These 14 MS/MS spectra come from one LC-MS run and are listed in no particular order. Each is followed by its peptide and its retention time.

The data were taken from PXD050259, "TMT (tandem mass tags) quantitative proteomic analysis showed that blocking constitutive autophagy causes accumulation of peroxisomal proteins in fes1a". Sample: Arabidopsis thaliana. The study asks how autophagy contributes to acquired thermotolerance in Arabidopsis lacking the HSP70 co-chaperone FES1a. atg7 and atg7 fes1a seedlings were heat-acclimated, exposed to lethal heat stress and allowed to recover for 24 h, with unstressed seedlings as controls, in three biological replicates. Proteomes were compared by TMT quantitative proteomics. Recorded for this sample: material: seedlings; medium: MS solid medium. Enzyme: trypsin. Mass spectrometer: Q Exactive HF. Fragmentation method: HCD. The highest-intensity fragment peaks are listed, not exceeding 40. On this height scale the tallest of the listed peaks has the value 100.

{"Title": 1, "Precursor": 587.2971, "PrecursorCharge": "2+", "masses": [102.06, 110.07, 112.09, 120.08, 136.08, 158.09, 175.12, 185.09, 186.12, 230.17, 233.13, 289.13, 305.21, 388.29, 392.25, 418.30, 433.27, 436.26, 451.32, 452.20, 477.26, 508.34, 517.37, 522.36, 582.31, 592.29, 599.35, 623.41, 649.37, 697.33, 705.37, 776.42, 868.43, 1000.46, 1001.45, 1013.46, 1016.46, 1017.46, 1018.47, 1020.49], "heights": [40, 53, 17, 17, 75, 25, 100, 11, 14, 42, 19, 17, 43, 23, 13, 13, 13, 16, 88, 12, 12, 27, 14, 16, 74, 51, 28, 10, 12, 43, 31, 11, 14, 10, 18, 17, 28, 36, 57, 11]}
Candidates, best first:
* (tmtpro)-GDDIYMR: 99%
Annotated peaks: {"112.09": "Imm-R-NH3", "136.08": "Imm-Y", "158.09": "y1-NH3+", "175.12": "y1+", "289.13": "y2-NH3+", "305.21": "tag ion", "452.20": "y3-NH3+", "477.26": "b2+", "582.31": "y4+", "592.29": "b3+", "697.33": "y5+", "705.37": "b4+", "868.43": "b5+"}
Eluted at 41.5 min

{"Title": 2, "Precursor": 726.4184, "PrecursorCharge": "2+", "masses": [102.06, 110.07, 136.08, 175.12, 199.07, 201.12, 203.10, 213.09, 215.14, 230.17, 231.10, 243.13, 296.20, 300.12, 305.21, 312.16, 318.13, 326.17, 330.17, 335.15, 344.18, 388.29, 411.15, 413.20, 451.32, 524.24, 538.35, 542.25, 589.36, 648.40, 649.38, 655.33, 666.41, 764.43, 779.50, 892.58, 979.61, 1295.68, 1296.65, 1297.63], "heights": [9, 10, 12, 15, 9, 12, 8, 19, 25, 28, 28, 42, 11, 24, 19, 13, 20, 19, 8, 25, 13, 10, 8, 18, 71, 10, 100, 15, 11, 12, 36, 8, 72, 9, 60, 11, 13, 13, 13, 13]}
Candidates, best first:
* LETESLLQSK(tmtpro): 99%
Annotated peaks: {"102.06": "Imm-E", "201.12": "int SL", "203.10": "int ET-CO", "213.09": "int ET-H2O", "215.14": "a2+", "231.10": "int ET", "243.13": "b2+", "300.12": "int TES-H2O", "305.21": "tag ion", "312.16": "int ESL-H2O", "318.13": "int TES", "326.17": "b3-H2O+", "330.17": "int ESL", "344.18": "b3+", "451.32": "y1+", "538.35": "y2+", "542.25": "b5-H2O+", "648.40": "y3-H2O+", "649.38": "y3-NH3+", "655.33": "b6-H2O+", "666.41": "y3+", "779.50": "y4+", "892.58": "y5+", "979.61": "y6+"}
Eluted at 54.7 min

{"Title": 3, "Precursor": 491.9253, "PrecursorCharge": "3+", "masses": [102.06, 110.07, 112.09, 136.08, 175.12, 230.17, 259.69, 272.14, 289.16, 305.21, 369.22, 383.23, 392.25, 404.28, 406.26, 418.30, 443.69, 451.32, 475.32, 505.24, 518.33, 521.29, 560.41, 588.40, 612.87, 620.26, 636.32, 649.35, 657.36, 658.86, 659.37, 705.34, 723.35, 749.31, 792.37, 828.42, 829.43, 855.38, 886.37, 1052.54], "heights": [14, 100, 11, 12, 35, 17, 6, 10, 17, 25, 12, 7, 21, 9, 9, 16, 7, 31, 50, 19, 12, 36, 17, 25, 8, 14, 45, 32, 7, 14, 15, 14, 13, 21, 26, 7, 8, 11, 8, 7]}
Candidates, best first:
* (tmtpro)-LGIHEDSQ(deam)NR: 95%
Annotated peaks: {"102.06": "Imm-E", "110.07": "Imm-H", "112.09": "Imm-R-NH3", "175.12": "y1+", "272.14": "y2-NH3+", "289.16": "y2+", "305.21": "tag ion", "418.30": "b1+", "443.69": "y7++", "475.32": "b2+", "505.24": "y4+", "560.41": "a3+", "588.40": "b3+", "620.26": "y5+", "749.31": "y6+", "886.37": "y7+"}
Eluted at 29.2 min

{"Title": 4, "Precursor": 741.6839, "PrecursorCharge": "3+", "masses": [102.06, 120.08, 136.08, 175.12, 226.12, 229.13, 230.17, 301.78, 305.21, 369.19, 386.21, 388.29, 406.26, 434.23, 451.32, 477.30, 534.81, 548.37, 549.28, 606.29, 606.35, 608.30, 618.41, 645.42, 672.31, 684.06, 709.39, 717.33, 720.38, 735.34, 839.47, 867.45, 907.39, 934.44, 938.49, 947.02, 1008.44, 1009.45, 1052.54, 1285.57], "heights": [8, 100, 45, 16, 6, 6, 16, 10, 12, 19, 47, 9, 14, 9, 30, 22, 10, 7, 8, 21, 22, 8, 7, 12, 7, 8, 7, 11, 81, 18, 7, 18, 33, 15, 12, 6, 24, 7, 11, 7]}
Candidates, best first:
* (tmtpro)-TAENFANYTGDQ(deam)GYPGGR: 99%
Annotated peaks: {"102.06": "Imm-E", "120.08": "Imm-F", "136.08": "Imm-Y", "175.12": "y1+", "305.21": "tag ion", "369.19": "y4-NH3+", "386.21": "y4+", "406.26": "b1+", "477.30": "b2+", "549.28": "y5+", "606.29": "y6+", "606.35": "b3+", "720.38": "b4+", "735.34": "y7+", "867.45": "b5+", "907.39": "y9+", "938.49": "b6+", "1008.44": "y10+", "1052.54": "b7+"}
Eluted at 55.1 min

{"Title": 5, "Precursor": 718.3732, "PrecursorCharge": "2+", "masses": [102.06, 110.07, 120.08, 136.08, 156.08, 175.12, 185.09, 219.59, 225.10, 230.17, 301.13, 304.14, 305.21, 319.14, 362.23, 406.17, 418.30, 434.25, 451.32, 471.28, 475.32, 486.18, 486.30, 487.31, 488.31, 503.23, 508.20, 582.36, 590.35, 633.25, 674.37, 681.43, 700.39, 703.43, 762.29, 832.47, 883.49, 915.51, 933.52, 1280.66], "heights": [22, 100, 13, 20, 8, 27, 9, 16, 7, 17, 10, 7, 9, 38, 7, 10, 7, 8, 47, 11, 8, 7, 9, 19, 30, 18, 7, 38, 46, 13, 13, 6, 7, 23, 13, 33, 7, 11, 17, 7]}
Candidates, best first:
* (tmtpro)-GLDIETPSHY: 99%
Annotated peaks: {"102.06": "Imm-E", "110.07": "Imm-H", "136.08": "Imm-Y", "185.09": "int PS", "225.10": "int SH", "301.13": "y2-H2O+", "305.21": "tag ion", "319.14": "y2+", "362.23": "b1+", "406.17": "y3+", "475.32": "b2+", "503.23": "y4+", "590.35": "b3+", "703.43": "b4+", "832.47": "b5+", "915.51": "b6-H2O+", "933.52": "b6+"}
Eluted at 58.5 min

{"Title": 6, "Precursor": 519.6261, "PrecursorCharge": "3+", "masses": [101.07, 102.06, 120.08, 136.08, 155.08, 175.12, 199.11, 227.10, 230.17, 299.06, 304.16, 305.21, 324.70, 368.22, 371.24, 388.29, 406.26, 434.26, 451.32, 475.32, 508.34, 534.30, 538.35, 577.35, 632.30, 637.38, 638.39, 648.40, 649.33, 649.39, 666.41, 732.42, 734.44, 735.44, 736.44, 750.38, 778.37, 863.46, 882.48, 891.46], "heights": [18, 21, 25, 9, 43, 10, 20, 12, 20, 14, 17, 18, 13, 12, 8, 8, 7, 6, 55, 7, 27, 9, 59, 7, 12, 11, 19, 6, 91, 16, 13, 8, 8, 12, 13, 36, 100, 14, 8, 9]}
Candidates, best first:
* RLTYDEIQSK(tmtpro): 99%
Annotated peaks: {"101.07": "Imm-Q", "102.06": "Imm-E", "136.08": "Imm-Y", "305.21": "tag ion", "324.70": "y3-H2O++", "371.24": "b3+", "451.32": "y1+", "534.30": "b4+", "538.35": "y2+", "632.30": "b5-NH3+", "648.40": "y3-H2O+", "649.33": "b5+", "649.39": "y3-NH3+", "666.41": "y3+", "750.38": "a6+", "778.37": "b6+", "863.46": "a7+", "891.46": "b7+"}
Eluted at 37.8 min

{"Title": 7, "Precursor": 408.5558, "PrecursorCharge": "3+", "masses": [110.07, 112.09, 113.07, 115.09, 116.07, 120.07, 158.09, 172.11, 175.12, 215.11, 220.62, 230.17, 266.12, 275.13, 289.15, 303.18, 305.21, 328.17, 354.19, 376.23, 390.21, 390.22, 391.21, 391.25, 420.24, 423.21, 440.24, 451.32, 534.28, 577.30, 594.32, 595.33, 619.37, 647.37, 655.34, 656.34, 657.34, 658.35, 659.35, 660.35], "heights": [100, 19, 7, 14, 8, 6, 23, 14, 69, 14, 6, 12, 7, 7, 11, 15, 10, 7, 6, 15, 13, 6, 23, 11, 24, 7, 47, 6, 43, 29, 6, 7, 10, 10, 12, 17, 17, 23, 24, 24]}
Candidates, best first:
* (tmtpro)-N(deam)NIHHQR: 90%
* (tmtpro)-NN(deam)IHHQR: 5%
Annotated peaks under the best match: {"110.07": "Imm-H", "112.09": "Imm-R-NH3", "158.09": "y1-NH3+", "175.12": "y1+", "220.62": "y3++", "266.12": "int HQ", "275.13": "int HH", "289.15": "y4++", "303.18": "y2+", "305.21": "tag ion", "420.24": "b1+", "423.21": "y3-NH3+", "440.24": "y3+", "534.28": "b2+", "577.30": "y4+", "619.37": "a3+", "647.37": "b3+"}
Eluted at 9.6 min

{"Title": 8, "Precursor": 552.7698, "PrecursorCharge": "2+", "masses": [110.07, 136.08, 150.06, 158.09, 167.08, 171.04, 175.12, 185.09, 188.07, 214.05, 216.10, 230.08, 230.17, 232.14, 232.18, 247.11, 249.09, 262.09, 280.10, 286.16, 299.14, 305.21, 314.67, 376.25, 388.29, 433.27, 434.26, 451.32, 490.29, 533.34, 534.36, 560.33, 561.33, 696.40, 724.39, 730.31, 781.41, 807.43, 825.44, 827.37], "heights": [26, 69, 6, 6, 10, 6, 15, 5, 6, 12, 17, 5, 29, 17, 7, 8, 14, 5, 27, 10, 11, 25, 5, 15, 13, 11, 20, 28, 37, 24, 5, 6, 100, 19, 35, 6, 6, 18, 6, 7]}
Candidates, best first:
* (tmtpro)-AGGAYTM(ox)N: 99%
Annotated peaks: {"136.08": "Imm-Y", "216.10": "y2-CH4SO+", "249.09": "int TM(ox)", "262.09": "y2-H2O+", "280.10": "y2+", "305.21": "tag ion", "376.25": "b1+", "433.27": "b2+", "490.29": "b3+", "533.34": "a4+", "561.33": "b4+", "696.40": "a5+", "724.39": "b5+", "807.43": "b6-H2O+", "825.44": "b6+"}
Eluted at 24.2 min

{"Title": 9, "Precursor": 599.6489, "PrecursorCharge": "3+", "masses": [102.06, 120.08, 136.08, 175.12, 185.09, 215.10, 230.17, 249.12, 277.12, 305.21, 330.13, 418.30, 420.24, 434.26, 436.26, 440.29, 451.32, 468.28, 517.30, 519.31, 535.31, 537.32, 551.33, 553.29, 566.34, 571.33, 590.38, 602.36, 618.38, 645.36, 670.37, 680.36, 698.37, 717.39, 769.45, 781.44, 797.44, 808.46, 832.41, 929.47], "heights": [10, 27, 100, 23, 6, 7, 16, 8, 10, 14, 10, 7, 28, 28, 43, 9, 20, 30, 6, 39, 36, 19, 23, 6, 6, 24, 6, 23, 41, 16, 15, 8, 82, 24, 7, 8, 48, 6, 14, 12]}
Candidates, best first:
* (tmtpro)-DVVYSPDN(deam)NLSLR: 95%
Annotated peaks: {"136.08": "Imm-Y", "175.12": "y1+", "305.21": "tag ion", "420.24": "b1+", "519.31": "b2+", "590.38": "a3+", "602.36": "y5+", "618.38": "b3+", "717.39": "y6+", "781.44": "b4+", "832.41": "y7+", "929.47": "y8+"}
Eluted at 61.3 min

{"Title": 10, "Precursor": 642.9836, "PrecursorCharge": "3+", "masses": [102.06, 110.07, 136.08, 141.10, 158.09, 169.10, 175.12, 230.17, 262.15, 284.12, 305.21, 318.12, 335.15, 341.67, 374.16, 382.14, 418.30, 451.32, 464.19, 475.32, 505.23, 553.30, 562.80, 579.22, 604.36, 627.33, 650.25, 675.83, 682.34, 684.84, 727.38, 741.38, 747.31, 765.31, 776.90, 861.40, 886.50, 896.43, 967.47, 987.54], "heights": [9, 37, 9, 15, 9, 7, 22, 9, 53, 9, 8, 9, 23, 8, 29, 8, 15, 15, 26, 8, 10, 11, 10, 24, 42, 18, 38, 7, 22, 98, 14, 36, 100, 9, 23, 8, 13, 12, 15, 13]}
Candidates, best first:
* (tmtpro)-TM(ox)EVDAVIGADGAN(deam)SR: 98%
Annotated peaks: {"102.06": "Imm-E", "158.09": "y1-NH3+", "175.12": "y1+", "262.15": "y2+", "305.21": "tag ion", "505.23": "y5+", "553.30": "b2+", "682.34": "b3+", "861.40": "y9+", "896.43": "b5+", "967.47": "b6+"}
Eluted at 53.8 min

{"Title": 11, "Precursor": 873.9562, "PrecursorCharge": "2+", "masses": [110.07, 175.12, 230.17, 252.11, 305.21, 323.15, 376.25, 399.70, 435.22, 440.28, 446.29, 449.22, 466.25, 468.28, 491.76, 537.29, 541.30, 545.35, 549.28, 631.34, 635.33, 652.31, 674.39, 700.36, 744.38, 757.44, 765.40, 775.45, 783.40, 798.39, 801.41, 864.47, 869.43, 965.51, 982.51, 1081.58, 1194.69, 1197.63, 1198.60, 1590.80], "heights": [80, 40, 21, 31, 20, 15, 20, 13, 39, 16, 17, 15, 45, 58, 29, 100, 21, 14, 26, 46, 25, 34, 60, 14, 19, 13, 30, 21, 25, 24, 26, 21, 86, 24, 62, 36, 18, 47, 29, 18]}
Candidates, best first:
* (tmtpro)-ASGDYAIVIAHNPD: 99%
Annotated peaks: {"110.07": "Imm-H", "305.21": "tag ion", "323.15": "int AHN", "376.25": "b1+", "466.25": "y9-H2O++", "635.33": "b4+", "798.39": "b5+", "869.43": "b6+", "982.51": "b7+", "1081.58": "b8+"}
Eluted at 57.7 min

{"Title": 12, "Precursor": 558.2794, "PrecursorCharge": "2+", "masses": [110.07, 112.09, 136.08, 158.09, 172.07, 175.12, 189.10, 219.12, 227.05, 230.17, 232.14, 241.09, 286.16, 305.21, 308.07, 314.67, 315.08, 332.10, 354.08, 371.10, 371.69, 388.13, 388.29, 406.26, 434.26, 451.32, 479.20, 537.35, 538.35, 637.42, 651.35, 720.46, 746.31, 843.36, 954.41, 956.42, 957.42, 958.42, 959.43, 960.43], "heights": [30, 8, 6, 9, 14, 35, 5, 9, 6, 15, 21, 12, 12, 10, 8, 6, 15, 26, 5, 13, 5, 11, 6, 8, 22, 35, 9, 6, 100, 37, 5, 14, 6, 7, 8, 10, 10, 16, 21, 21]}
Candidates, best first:
* NGC(cam)M(ox)VSK(tmtpro): 99%
Annotated peaks: {"172.07": "b2+", "305.21": "tag ion", "315.08": "b3-NH3+", "332.10": "b3+", "451.32": "y1+", "538.35": "y2+", "637.42": "y3+", "720.46": "y4-CH4SO+"}
Eluted at 16.3 min

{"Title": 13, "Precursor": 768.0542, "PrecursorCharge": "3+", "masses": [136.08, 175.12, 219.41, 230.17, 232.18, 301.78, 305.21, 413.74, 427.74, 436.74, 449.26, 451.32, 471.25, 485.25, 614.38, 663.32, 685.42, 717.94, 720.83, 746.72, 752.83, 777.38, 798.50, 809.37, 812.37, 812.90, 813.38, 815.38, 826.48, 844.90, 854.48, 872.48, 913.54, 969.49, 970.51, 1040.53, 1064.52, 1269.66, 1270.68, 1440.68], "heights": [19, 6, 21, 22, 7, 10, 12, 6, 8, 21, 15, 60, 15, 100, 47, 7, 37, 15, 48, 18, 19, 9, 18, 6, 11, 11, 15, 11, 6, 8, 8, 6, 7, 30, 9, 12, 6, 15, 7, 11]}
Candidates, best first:
* (tmtpro)-RYTEN(deam)GM(ox)SEDLAYK(tmtpro): 99%
Annotated peaks: {"136.08": "Imm-Y", "305.21": "tag ion", "427.74": "b4++", "451.32": "y1+", "485.25": "b5++", "614.38": "y2+", "685.42": "y3+", "746.72": "p-CH4SO+++", "752.83": "b10++", "798.50": "y4+", "809.37": "b11++", "826.48": "a4+", "844.90": "b12++", "854.48": "b4+", "913.54": "y5+", "969.49": "b5+", "1269.66": "y9-CH4SO+"}
Eluted at 44.7 min

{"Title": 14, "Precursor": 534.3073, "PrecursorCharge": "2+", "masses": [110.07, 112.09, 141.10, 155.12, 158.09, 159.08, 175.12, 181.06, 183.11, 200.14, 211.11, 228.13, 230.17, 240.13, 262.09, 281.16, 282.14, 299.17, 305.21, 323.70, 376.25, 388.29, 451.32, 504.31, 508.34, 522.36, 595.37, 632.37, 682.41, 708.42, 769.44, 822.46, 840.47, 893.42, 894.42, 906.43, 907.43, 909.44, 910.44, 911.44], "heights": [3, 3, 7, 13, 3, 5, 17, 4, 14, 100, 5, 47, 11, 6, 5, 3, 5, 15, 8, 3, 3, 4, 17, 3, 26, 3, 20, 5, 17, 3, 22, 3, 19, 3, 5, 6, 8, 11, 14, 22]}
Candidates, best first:
* NIASSSGK(tmtpro): 99%
Annotated peaks: {"159.08": "int AS", "200.14": "a2+", "211.11": "b2-NH3+", "228.13": "b2+", "281.16": "b3-H2O+", "282.14": "b3-NH3+", "299.17": "b3+", "305.21": "tag ion", "451.32": "y1+", "508.34": "y2+", "595.37": "y3+", "682.41": "y4+", "769.44": "y5+", "822.46": "y6-H2O+", "840.47": "y6+"}
Eluted at 16.9 min